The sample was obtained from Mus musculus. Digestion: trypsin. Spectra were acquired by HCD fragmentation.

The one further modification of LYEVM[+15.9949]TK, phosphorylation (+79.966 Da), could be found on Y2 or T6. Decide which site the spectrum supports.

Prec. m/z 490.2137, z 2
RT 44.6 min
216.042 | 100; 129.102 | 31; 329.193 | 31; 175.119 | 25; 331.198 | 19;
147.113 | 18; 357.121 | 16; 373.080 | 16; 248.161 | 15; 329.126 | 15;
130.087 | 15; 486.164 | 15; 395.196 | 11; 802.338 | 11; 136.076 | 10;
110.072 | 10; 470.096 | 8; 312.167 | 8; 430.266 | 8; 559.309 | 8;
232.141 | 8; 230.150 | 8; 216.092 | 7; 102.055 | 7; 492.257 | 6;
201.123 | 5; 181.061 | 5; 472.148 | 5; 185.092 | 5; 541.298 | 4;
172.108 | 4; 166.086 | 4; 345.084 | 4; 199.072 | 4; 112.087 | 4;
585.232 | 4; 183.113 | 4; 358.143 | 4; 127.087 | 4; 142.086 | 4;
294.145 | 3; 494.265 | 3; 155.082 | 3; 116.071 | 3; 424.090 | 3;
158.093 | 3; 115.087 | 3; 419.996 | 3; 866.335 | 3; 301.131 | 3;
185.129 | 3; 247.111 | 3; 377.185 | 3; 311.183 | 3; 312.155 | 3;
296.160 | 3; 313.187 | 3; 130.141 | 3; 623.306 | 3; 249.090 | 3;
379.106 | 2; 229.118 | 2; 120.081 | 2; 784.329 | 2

Y2 carries the modification: LY[+79.9663]EVM[+15.9949]TK. A modification at Y2 accounts for y2 at 248.161, b2 at 357.121 and b3 at 486.164, whereas one at T6 does not.

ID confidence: very strong
Fragment ions:
imm. E: 102.06
y1-H2O: 129.10
y1-NH3: 130.09
imm. Y: 136.08
y1: 147.11
imm. Y(ph): 216.04
y2-H2O: 230.15
y2: 248.16
y5^2: 312.16
a2: 329.13
y3-CH4SO: 331.20
b2: 357.12
y3-H2O: 377.19
y3: 395.20
y4-CH4SO: 430.27
internal-Y[+79.9663]EV: 472.15
b3: 486.16
y4: 494.27
y5-CH4SO: 559.31
b4: 585.23
y5: 623.31
y6-CH4SO: 802.34
y6: 866.34